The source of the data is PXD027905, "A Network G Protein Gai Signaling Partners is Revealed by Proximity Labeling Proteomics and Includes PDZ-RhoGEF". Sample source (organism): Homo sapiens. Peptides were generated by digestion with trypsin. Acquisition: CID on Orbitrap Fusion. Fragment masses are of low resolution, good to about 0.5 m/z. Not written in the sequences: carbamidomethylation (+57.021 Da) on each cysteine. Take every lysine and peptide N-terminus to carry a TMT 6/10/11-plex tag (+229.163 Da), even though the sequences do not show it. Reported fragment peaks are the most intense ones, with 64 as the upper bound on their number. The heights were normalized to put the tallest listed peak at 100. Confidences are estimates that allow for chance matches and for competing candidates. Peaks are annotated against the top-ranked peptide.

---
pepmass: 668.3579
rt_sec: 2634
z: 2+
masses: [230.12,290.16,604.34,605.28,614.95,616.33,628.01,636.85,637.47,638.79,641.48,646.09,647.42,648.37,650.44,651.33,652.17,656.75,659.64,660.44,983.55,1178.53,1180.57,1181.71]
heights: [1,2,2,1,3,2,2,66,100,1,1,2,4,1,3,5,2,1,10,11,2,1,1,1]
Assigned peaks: 647.42 b3 | 659.64 precursor-H2O^2+ | 648.37 b3 iso1
Ranked matches: {"CQEANQK": "60%"}
Observed mass: 1334.701 Da